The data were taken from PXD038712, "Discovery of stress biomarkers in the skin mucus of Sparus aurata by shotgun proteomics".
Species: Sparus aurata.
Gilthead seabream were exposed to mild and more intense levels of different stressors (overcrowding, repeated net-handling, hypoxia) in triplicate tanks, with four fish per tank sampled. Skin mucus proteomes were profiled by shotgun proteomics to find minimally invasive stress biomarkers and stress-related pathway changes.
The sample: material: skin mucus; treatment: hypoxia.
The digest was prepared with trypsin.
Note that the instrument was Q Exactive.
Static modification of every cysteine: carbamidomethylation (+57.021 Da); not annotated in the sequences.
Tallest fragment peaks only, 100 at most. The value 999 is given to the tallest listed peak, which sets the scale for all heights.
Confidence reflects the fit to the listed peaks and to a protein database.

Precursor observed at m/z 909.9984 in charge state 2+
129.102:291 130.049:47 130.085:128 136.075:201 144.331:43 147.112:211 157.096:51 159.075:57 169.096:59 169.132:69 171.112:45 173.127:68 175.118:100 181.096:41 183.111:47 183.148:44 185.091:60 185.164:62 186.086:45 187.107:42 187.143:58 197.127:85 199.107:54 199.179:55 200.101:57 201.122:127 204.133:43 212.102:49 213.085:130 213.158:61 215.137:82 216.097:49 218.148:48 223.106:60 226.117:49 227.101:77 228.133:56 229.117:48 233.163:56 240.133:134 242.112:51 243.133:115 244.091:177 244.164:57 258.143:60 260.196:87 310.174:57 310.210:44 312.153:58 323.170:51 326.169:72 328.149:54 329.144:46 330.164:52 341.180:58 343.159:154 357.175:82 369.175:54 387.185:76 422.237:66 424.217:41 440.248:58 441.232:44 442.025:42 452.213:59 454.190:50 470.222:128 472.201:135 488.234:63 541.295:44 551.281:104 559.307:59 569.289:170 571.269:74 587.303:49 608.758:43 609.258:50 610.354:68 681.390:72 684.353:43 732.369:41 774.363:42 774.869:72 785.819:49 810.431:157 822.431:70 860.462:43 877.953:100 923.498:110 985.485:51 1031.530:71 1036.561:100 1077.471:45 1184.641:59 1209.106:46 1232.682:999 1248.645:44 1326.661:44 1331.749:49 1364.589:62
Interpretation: GSLETVPVLTAQAEIYK - 99%
Calculated mass: 1817.9775 Da
Precursor error: +2.6 ppm
Matched intensity: 39%
Protein match: NF-kappa-B essential modulator (ikbkg, A0A671TTF8)
Residues: 483-499
Taxon: Sparus aurata
Assignments:
m/z 147.112: y1 +K
m/z 310.174: y2 +Y
m/z 822.431: y7
m/z 1036.561: y9 +LT
m/z 1232.682: y11 +PV
m/z 1331.749: y12 +V
m/z 258.143: b3 +GSL
m/z 387.185: b4 +E
m/z 488.234: b5 +T
m/z 587.303: b6 +V
m/z 684.353: b7 +P
m/z 129.102: y1-H2O
m/z 130.085: y1-NH3
m/z 240.133: b3-H2O
m/z 369.175: b4-H2O
m/z 470.222: b5-H2O
m/z 569.289: b6-H2O
m/z 559.307: a6
m/z 310.210: internal PVL
m/z 312.153: internal SLE-H2O
m/z 329.144: internal QAE
m/z 330.164: internal SLE
m/z 610.354: internal PVLTAQ
m/z 136.075: imm. Y